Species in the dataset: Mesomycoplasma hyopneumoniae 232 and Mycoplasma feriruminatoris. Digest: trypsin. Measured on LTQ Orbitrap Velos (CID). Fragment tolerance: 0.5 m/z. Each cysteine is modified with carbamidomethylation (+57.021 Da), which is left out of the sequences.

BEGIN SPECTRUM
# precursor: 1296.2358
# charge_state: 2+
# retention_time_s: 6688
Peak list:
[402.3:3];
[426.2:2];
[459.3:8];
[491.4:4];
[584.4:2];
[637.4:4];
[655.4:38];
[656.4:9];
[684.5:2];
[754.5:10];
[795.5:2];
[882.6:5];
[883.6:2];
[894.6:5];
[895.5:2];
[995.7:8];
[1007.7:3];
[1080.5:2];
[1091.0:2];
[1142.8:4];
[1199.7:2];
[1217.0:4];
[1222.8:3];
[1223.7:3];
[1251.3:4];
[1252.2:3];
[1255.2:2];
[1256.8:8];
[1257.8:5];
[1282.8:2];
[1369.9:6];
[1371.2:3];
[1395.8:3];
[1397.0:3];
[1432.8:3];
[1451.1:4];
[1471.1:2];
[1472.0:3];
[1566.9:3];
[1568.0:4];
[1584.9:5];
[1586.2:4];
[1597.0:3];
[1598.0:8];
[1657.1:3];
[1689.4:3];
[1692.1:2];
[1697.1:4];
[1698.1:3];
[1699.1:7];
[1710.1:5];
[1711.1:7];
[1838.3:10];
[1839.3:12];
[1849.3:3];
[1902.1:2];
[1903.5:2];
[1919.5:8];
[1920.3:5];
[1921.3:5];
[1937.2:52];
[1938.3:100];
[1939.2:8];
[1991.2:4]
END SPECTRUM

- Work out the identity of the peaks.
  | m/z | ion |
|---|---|
| 402.3 | y4 |
| 459.3 | y5 |
| 655.4 | y7 |
| 754.5 | y8 |
| 882.6 | y9 |
| 995.7 | y10 |
| 1142.8 | y11 |
| 1256.8 | y12 |
| 1369.9 | y13 |
| 1471.1 | y14 |
| 1584.9 | y15 |
| 795.5 | b9 |
| 894.6 | b10 |
| 1007.7 | b11 |
| 1222.8 | b13 |
| 1597.0 | b16 |
| 1710.1 | b17 |
| 1838.3 | b18 |
| 1937.2 | b19 |
| 637.4 | y7-H2O |
| 1566.9 | y15-H2O |
| 1568.0 | y15-NH3 |
| 1432.8 | b15-NH3 |
| 1692.1 | b17-H2O |
| 656.4 | y7 M+1 |
| 883.6 | y9 M+1 |
| 895.5 | b10 M+1 |
| 1257.8 | y12 M+1 |
| 1711.1 | b17 M+1 |
| 1839.3 | b18 M+1 |

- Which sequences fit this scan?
  AAPIAVGSQVINTLNFLQVPVGPSAK - 99%

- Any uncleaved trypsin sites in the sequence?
  None were missed.